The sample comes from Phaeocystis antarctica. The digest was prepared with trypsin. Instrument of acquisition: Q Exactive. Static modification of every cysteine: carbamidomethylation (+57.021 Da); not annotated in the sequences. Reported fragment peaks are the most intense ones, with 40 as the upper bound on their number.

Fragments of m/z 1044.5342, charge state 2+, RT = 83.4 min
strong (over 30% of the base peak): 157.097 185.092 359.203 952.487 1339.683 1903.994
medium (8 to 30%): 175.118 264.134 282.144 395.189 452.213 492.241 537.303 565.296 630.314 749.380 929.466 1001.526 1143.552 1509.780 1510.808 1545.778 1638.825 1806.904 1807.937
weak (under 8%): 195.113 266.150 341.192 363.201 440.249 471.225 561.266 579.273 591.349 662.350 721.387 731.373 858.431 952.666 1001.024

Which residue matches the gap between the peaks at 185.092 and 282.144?
The separation is 97.052, consistent with proline (P) at residue mass 97.053.

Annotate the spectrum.
157.097: a2
175.118: y1
185.092: b2
195.113: int PP
264.134: b3-H2O
266.150: int PPA
282.144: b3
341.192: y3-H2O
359.203: y3
363.201: int PPPA
395.189: int PPAE
452.213: int PPAEG
492.241: int PPPAE
561.266: b6-H2O
565.296: int PPAEGL
579.273: b6
630.314: y6
721.387: a8
731.373: b8-H2O
749.380: b8
858.431: y8
929.466: y9
952.487: y19²⁺
1001.024: y20²⁺
1143.552: y11
1339.683: y13
1509.780: y15
1638.825: y16
1806.904: y18
1903.994: y19

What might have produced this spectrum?
SPPPAEGLPVVDAVEGVDPSR
Estimated confidence: 99%
Close rivals: none

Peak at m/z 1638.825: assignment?
m/z 1638.825 is identified as y16, representing the last 16 residues (EGLPVVDAVEGVDPSR), charge 1+.

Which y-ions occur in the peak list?
y1, y3, y6, y8, y9, y11, y13, y15, y16, y18, y19 and y20.

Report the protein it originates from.
Uncharacterized protein (PANT1444_LOCUS21155, A0A7S0I5I1), residues 305 to 325.

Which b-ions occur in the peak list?
b2, b3, b6 and b8.